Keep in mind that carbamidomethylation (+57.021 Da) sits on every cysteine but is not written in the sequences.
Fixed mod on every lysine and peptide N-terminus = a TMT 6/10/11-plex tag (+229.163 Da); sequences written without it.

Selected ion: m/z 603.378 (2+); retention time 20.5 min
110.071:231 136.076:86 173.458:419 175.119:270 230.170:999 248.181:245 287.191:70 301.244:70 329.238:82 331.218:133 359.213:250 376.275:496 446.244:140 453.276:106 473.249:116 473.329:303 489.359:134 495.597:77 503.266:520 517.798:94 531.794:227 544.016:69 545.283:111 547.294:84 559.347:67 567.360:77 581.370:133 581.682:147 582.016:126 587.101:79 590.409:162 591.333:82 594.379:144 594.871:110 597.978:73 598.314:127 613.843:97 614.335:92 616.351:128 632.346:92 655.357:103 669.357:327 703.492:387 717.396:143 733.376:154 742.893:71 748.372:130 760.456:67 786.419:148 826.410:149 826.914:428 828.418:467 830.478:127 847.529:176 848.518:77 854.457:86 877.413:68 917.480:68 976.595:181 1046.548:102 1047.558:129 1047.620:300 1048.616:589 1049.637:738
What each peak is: 376.275 -> y1 +K, 489.359 -> y2 +L, 590.409 -> y3 +T, 703.492 -> y4 +I, 287.191 -> b1 +G, 503.266 -> b3 +TD, 616.351 -> b4 +I, 717.396 -> b5 +T, 830.478 -> b6 +L, 594.379 -> precursor-H2O^2, 594.871 -> precursor-NH3^2, 230.170 -> cleaved tag
Proposed peptides:
#1 GTDITLK (prob. 0.99)
Modifications: only the fixed ones; Chemical formula: C48[13C]8H98N10[15N]2O16; Calculated mass: 1204.7433 Da; Backbone bonds with an ion: 5 of 6; Order taken from the database: T2-D3

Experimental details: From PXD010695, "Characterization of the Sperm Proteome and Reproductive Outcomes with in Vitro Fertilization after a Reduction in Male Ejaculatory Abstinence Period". Sample species: Homo sapiens. The sample: material: sperm from semen; clinical group: normal. The protease here was trypsin. Spectra were recorded on Orbitrap Fusion using HCD fragmentation.